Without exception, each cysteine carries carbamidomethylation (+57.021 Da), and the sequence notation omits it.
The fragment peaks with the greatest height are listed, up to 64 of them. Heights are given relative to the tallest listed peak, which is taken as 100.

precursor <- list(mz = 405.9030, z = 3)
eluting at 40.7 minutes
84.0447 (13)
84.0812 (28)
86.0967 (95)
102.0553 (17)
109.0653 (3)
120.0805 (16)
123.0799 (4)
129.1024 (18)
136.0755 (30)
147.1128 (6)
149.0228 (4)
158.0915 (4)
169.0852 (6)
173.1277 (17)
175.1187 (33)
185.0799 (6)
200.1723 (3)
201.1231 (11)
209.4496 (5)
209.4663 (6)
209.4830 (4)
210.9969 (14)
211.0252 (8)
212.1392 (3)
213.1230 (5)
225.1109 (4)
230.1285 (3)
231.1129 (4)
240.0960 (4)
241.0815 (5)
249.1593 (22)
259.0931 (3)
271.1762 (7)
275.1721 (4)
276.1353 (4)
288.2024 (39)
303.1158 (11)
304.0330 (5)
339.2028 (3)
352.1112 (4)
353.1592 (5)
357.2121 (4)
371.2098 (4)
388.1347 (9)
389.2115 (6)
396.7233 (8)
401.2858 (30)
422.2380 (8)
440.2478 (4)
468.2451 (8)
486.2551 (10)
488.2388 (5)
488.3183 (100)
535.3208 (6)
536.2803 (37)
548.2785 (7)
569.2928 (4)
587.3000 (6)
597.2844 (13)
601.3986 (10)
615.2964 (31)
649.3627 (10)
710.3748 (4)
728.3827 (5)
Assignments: 84.0447: Imm-E-H2O, 84.0812: Imm-K-NH3, 86.0967: Imm-L/I, 102.0553: Imm-E, 158.0915: y1-NH3, 173.1277: int LS-CO, 175.1187: y1, 200.1723: a2, 201.1231: int LS, 241.0815: int EE-H2O, 259.0931: int EE, 271.1762: y2-NH3, 288.2024: y2, 339.2028: b3-H2O, 357.2121: b3, 388.1347: int EEE, 401.2858: y3, 468.2451: b4-H2O, 486.2551: b4, 488.3183: y4, 587.3000: a5, 597.2844: b5-H2O, 601.3986: y5, 615.2964: b5, 710.3748: b6-H2O, 728.3827: b6
Putative IDs:
1. KVEEELSLLR: 99%
Calculated monoisotopic mass: 1214.6871 Da
Precursor mass error: +0.1 ppm
Backbone bonds with an ion: 7 of 9
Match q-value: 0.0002
Organism: Toxoplasma gondii
Measured neutral mass: 1214.687 Da
Stretches of unproven order: K1-E3

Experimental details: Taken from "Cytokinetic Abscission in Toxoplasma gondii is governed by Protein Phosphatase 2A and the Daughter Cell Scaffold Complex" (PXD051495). The sample under study is from Toxoplasma gondii. Digestion protease: trypsin. Mass spectrometer: Q Exactive HF.